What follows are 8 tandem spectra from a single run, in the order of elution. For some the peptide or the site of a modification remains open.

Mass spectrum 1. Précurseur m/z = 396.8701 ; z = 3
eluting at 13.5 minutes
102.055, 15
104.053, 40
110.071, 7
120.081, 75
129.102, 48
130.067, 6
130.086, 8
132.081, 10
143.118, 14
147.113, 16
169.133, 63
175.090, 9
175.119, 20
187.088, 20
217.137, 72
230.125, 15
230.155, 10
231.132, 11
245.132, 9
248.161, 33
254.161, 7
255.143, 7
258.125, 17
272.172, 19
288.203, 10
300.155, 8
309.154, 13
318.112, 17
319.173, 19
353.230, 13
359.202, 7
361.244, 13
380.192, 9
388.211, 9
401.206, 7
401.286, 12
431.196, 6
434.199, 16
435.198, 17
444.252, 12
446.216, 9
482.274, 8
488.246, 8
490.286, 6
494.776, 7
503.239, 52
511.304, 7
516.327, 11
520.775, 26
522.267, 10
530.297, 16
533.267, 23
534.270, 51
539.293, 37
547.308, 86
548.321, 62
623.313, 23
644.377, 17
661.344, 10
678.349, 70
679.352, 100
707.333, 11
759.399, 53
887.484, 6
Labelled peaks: 175.119: y1 +R; 272.172: y2 +P; 446.216: y3 +C[Propionamide]; 503.239: y4 +G; 707.333: y6 +GF; 254.161: b2 +RP; 353.230: b3 +V; 482.274: b4 +E; 539.293: b5 +G; 255.143: y2-NH3; 522.267: b5-NH3; 102.055: imm. E; 120.081: imm. F
Best match: RPVEGFGC[Propionamide]PR (prob. 90%)
Backbone bonds with an ion: 8 of 9; Protein: Uracil-DNA glycosylase superfamily (Amuc_0211, B2UMA6); Precursor neutral mass: 1187.588 Da; Stretches of unproven order: R1-P2

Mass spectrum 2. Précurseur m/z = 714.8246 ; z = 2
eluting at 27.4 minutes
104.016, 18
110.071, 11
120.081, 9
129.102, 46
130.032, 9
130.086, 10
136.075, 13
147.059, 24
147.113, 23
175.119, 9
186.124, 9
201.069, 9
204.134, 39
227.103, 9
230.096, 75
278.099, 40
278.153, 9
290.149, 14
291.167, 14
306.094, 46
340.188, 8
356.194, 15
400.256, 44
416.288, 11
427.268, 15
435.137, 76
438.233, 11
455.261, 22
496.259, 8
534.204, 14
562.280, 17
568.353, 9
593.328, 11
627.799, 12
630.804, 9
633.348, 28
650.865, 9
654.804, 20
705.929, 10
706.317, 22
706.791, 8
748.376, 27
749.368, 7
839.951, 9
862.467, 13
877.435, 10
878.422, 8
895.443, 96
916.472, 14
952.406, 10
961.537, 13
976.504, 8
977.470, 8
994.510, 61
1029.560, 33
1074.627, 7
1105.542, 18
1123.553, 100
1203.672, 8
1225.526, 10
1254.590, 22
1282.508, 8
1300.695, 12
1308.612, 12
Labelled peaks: 147.113: y1 +K; 204.134: y2 +G; 291.167: y3 +S; 633.348: y5 +RW; 748.376: y6 +D; 895.443: y7 +F; 994.510: y8 +V; 1123.553: y9 +E; 562.280: y9^2+; 1254.590: y10 +M; 627.799: y10^2+; 306.094: b2 +C[Propionamide]M; 435.137: b3 +E; 534.204: b4 +V; 952.406: b7 +FDR; 129.102: y1-H2O; 130.086: y1-NH3; 186.124: y2-H2O; 877.435: y7-H2O; 878.422: y7-NH3; 976.504: y8-H2O; 1105.542: y9-H2O; 147.059: a1; 278.099: a2; 706.317: p-NH3^2+; 120.081: imm. F
Best match: C[Propionamide]MEVFDRWSGK (prob. 90%)
Backbone bonds with an ion: 10 of 10; Protein: TraB/GumN family protein (Amuc_1419, B2UKW9); Precursor neutral mass: 1427.635 Da; Stretches of unproven order: none

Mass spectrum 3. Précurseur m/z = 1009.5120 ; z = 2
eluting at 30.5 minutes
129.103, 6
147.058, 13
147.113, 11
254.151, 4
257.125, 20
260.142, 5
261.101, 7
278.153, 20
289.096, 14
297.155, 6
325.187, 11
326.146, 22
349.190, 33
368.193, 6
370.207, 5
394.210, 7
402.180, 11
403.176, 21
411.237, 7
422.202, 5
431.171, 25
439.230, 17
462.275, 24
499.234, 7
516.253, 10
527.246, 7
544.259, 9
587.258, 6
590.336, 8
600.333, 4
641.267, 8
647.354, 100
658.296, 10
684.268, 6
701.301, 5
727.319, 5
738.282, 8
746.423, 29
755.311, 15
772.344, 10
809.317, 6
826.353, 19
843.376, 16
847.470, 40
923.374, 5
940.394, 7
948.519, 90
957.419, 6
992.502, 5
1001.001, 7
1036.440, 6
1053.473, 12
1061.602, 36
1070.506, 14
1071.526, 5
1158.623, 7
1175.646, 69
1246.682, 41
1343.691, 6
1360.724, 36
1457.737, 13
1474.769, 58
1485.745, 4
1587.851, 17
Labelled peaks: 147.113: y1 +K; 278.153: y2 +M; 349.190: y3 +A; 462.275: y4 +L; 590.336: y5 +Q; 647.354: y6 +G; 746.423: y7 +V; 847.470: y8 +T; 948.519: y9 +T; 1061.602: y10 +I; 1175.646: y11 +N; 1246.682: y12 +A; 1360.724: y13 +N; 1474.769: y14 +N; 1587.851: y15 +L; 257.125: b3 +AAN; 431.171: b4 +C[Propionamide]; 544.259: b5 +L; 658.296: b6 +N; 772.344: b7 +N; 843.376: b8 +A; 957.419: b9 +N; 1070.506: b10 +I; 129.103: y1-H2O; 260.142: y2-H2O; 1158.623: y11-NH3; 1343.691: y13-NH3; 1457.737: y14-NH3; 641.267: b6-NH3; 755.311: b7-NH3; 826.353: b8-NH3; 940.394: b9-NH3; 1053.473: b10-NH3; 403.176: a4; 1001.001: p-NH3^2+; 261.101: NC[Propionamide]-CO internal; 289.096: NC[Propionamide] internal; 370.207: GQLA internal; 402.180: NC[Propionamide]L internal
Best match: AANC[Propionamide]LNNANITTVGQLAMK (prob. 90%)
Backbone bonds with an ion: 16 of 18; Protein: DNA-directed RNA polymerase subunit alpha (rpoA, B2UL53); Precursor neutral mass: 2017.009 Da; Stretches of unproven order: A1-N3

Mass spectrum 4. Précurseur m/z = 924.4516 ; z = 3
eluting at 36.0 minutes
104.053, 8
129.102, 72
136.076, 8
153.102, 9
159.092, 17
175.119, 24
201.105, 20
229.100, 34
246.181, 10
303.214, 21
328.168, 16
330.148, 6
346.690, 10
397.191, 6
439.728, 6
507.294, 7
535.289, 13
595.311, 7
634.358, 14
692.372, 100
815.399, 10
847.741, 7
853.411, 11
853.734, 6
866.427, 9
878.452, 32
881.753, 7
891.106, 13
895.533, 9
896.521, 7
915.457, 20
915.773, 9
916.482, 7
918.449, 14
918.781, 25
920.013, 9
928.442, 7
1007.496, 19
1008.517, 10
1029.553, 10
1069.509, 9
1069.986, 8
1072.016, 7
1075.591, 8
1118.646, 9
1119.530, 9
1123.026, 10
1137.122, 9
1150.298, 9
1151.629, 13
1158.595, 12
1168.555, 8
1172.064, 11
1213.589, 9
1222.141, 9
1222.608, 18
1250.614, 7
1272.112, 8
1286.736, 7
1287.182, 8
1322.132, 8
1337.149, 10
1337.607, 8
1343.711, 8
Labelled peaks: 175.119: y1 +R; 303.214: y2 +K; 595.311: y4 +YE; 692.372: y5 +P; 346.690: y5^2+; 878.452: y6 +W; 439.728: y6^2+; 1007.496: y7 +E; 1069.509: y18^2+; 1168.555: y20^2+ +VV; 1322.132: y23^2+ +GSY; 881.753: y23^3+; 535.289: b5; 634.358: b6 +V; 507.294: a5; 918.449: p-H2O^3+; 918.781: p-NH3^3+; 104.053: imm. M; 136.076: imm. Y; 159.092: imm. W
Best match: KGSYVVNCAIT[Dehydrated]PM[Oxidation]VSLCEWPYEKR (prob. 20%); or KGSYVVNCAITPM[Oxidation]VS[Dehydrated]LCEWPYEKR (prob. 15%)
Localization is not certain.
Precursor neutral mass: 2770.333 Da

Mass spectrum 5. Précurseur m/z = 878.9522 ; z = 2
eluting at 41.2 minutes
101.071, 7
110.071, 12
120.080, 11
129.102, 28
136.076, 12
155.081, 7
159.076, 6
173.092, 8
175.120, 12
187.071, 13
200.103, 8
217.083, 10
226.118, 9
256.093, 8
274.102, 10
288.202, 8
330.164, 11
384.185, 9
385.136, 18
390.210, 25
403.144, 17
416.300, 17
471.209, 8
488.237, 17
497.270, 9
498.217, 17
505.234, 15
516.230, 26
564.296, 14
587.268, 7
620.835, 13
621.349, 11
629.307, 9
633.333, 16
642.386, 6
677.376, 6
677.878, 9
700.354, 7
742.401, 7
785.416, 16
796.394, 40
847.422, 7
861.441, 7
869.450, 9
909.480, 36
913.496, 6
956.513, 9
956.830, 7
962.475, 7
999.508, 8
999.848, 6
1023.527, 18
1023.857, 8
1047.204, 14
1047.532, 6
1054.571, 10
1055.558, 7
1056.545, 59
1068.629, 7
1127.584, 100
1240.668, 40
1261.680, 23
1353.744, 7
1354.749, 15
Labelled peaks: 175.120: y1 +R; 390.210: y4 +ASG; 505.234: y5 +D; 633.333: y6 +K; 796.394: y7 +Y; 909.480: y8 +L; 1056.545: y9 +F; 1127.584: y10 +A; 564.296: y10^2+; 1240.668: y11 +I; 620.835: y11^2+; 1353.744: y12 +L; 677.376: y12^2+; 785.416: y14^2+ +SE; 187.071: b2 +GE; 274.102: b3 +S; 403.144: b4 +E; 516.230: b5 +L; 629.307: b6 +I; 700.354: b7 +A; 847.422: b8 +F; 256.093: b3-H2O; 385.136: b4-H2O; 498.217: b5-H2O; 159.076: a2; 488.237: a5; 869.450: p-H2O^2+; 217.083: ES internal; 330.164: SEL internal; 120.080: imm. F; 136.076: imm. Y; 677.878: y12^2+ iso1; 1354.749: y12 iso1
Best match: GESELIAFLYKDASGR picked at isotope +1 (prob. 99%)
Backbone bonds with an ion: 12 of 15; Protein: Uncharacterized protein (Amuc_0964, B2UQR1); Precursor neutral mass: 1755.890 Da (M+1 peak); Stretches of unproven order: G1-E2, A13-G15

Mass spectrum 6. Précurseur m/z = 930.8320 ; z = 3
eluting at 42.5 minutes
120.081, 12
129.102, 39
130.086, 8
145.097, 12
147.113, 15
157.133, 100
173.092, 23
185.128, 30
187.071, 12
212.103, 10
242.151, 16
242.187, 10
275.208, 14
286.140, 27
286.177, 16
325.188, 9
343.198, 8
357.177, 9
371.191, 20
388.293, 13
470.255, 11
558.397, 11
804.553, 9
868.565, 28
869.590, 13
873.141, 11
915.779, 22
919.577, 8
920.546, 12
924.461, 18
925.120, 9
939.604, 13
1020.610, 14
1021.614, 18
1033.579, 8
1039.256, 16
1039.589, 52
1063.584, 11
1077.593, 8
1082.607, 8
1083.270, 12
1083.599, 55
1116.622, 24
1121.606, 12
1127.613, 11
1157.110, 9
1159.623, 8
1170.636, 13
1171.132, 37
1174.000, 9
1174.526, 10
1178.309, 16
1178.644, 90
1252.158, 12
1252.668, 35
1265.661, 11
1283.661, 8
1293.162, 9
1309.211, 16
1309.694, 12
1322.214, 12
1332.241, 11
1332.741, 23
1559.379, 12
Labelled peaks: 147.113: y1 +K; 868.565: y7; 939.604: y8 +A; 1127.613: y19^2+; 1171.132: y20^2+ +S; 1252.668: y21^2+ +Y; 1309.211: y22^2+ +L; 873.141: y22^3+; 173.092: b2 +TA; 286.177: b3 +L; 1265.661: b22^2+; 1322.214: b23^2+ +L; 129.102: y1-H2O; 130.086: y1-NH3; 242.187: y2-H2O; 145.097: a2; 120.081: imm. F
Best match: TALYSQ[Deamidated]FDRPVEEAELAPLRELLK picked at isotope +1 (prob. 90%)
Backbone bonds with an ion: 8 of 23; Protein: Release factor glutamine methyltransferase (prmC, B2ULA0); Precursor neutral mass: 2789.474 Da (M+1 peak); Stretches of unproven order: T1-A2, Q6-L16, P18-L22

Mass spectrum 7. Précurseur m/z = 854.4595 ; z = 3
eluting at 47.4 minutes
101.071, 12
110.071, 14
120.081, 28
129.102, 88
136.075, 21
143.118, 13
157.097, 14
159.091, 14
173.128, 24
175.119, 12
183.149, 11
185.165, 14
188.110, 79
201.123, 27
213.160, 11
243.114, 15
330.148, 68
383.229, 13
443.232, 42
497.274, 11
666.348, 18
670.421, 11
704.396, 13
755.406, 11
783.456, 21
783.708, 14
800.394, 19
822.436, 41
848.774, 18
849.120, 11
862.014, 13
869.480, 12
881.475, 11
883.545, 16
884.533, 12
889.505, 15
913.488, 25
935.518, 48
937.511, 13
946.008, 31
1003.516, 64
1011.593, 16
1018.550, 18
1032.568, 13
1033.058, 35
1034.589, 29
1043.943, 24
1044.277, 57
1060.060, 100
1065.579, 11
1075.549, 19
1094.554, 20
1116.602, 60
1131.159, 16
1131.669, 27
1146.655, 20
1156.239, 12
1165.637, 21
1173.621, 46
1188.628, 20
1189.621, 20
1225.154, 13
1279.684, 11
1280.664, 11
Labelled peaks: no assignments
Best match: no reliable match
Precursor neutral mass: 2560.357 Da

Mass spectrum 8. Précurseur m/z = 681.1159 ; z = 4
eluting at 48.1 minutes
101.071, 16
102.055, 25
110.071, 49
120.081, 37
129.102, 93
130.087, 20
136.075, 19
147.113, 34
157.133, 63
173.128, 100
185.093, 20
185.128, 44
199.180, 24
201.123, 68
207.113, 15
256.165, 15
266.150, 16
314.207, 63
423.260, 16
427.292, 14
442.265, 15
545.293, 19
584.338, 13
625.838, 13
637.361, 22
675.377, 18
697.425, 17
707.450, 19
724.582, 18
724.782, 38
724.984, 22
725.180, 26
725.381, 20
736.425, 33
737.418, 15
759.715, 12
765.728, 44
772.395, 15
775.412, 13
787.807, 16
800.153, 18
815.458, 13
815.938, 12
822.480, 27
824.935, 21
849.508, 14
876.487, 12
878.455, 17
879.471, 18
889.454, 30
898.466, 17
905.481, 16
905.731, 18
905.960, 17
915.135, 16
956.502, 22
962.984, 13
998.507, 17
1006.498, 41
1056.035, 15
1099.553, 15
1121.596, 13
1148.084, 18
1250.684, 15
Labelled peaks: 147.113: y1 +K; 707.450: y5; 822.480: y6 +D; 1250.684: y10; 625.838: y10^2+; 675.377: y11^2+ +V; 824.935: y14^2+ +DT[Dehydrated]T; 889.454: y15^2+ +E; 962.984: y16^2+ +F; 1006.498: y17^2+ +S; 1056.035: y18^2+ +V; 1099.553: y19^2+ +S; 1148.084: y20^2+ +P; 765.728: y20^3+; 201.123: b2 +SI; 314.207: b3 +I; 427.292: b4 +I; 129.102: y1-H2O; 130.087: y1-NH3; 815.938: y14-H2O^2+; 173.128: a2; 157.133: AI-CO internal; 185.093: PS internal; 185.128: AI internal; 102.055: imm. E; 120.081: imm. F; 136.075: imm. Y
Best match: SIIIPSVSFEDT[Dehydrated]TVEDAIDYLRKK (prob. 35%); or SIIIPSVSFEDTT[Dehydrated]VEDAIDYLRKK (prob. 35%); or SIIIPSVSFED[Dehydrated]TTVEDAIDYLRKK (prob. 15%)
Localization is not certain.
Protein: Type II and III secretion system protein (Amuc_1098, B2UR39); Precursor neutral mass: 2720.434 Da

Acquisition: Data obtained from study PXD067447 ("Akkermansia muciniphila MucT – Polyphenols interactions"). Origin (species): Akkermansia muciniphila ATCC BAA-835. The sample: strain: MucT (ATCC BAA-835); material: cells; medium: basal medium; treatment: vehicle control; time: 12 h. The enzyme used for digestion was trypsin. Mass spectrometer Orbitrap Exploris 480, fragmentation HCD.